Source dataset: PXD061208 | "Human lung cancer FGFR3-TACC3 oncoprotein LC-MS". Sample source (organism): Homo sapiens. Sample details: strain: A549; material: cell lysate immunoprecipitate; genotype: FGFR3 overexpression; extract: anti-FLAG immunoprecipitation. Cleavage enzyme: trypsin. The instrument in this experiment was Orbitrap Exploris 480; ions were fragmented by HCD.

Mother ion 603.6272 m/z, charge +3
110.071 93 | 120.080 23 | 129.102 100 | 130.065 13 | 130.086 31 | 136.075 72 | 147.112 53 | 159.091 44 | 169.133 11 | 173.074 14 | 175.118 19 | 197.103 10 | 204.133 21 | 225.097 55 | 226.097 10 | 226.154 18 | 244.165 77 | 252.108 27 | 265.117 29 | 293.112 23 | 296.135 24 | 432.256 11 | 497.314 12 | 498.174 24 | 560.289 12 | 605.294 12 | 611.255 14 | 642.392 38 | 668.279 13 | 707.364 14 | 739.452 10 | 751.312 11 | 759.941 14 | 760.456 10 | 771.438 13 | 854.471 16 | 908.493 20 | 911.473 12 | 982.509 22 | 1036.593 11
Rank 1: HNMDIGTWDNKGPVPK (high)
Calculated monoisotopic mass: 1807.8676 Da; Error: -4.3 ppm; Explained intensity: 49%; Bonds covered: 7 of 15; Organism: Homo sapiens
Matched peaks: 129.102 (y1-H2O), 110.071 (immonium H), 244.165 (y2), 147.112 (y1), 159.091 (immonium W), 130.086 (y1-NH3), 252.108 (b2), 498.174 (b4), 226.154 (y2-H2O), 854.471 (y8), 611.255 (b5), 668.279 (b6), 751.312 (b7-H2O)